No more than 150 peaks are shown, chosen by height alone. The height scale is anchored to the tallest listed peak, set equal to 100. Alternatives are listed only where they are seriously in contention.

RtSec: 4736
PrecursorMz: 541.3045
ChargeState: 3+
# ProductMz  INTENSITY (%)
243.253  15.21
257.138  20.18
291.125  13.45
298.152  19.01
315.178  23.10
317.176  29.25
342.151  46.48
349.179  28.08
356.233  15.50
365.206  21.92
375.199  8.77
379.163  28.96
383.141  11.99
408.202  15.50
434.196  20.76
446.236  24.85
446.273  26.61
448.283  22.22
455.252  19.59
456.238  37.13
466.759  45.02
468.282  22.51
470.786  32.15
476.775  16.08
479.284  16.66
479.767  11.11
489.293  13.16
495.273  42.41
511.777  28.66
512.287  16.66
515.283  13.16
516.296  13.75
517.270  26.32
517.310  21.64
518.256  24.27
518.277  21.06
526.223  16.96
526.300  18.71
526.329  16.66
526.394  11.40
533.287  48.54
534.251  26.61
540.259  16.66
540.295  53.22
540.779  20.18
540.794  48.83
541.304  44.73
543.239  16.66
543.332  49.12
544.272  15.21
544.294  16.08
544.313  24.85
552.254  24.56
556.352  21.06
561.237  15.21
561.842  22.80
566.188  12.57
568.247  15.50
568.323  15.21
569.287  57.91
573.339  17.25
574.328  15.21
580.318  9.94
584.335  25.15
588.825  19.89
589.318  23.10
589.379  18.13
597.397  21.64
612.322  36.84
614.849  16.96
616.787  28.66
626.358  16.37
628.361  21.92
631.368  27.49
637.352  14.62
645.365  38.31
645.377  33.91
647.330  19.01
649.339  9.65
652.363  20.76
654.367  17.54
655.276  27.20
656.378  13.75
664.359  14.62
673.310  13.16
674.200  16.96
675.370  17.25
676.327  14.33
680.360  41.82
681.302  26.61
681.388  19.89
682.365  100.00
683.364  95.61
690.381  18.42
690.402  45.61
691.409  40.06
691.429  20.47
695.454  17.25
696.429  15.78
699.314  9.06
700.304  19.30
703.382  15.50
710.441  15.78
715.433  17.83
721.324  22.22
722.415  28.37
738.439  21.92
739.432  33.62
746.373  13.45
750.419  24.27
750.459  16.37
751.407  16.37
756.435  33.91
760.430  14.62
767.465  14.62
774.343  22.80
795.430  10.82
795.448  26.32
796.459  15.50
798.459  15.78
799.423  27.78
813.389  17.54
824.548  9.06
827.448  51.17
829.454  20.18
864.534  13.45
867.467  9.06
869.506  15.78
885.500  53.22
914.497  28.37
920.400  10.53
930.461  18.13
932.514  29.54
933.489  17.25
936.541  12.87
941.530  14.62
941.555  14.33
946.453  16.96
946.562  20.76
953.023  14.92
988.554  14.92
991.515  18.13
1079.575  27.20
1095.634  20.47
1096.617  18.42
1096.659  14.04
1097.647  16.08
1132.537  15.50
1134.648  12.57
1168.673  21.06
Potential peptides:
1. GHFLNLLHFPIWK 0.99
Chemical formula: C82H116N20O15; Monoisotopic mass: 1620.8929 Da; Bonds covered: 9 of 12; Observed mass: 1620.892 Da; Stretches of unproven order: G1-F3, W12-K13
Fragment matches: 315.178 (y2-H2O), 342.151 (b3), 375.199 (int FLN), 446.273 (y3), 466.759 (b8^2+), 495.273 (int LHFP), 526.300 (y4-NH3), 541.304 (precursor^3+), 543.332 (y4), 544.294 (int FPIW), 552.254 (b5-NH3), 569.287 (b5), 584.335 (y9^2+), 588.825 (b10^2+), 645.365 (b11^2+), 654.367 (a6), 664.359 (b6-H2O), 682.365 (b6), 690.402 (y5), 691.409 (y5 13C), 795.448 (b7), 796.459 (b7 13C), 827.448 (y6), 914.497 (b8-H2O), 932.514 (b8), 1079.575 (b9)

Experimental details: The specimen is from Adineta vaga. Sample details: material: whole animal soluble protein extract. The peptides result from digestion with trypsin. Data were collected on timsTOF Pro.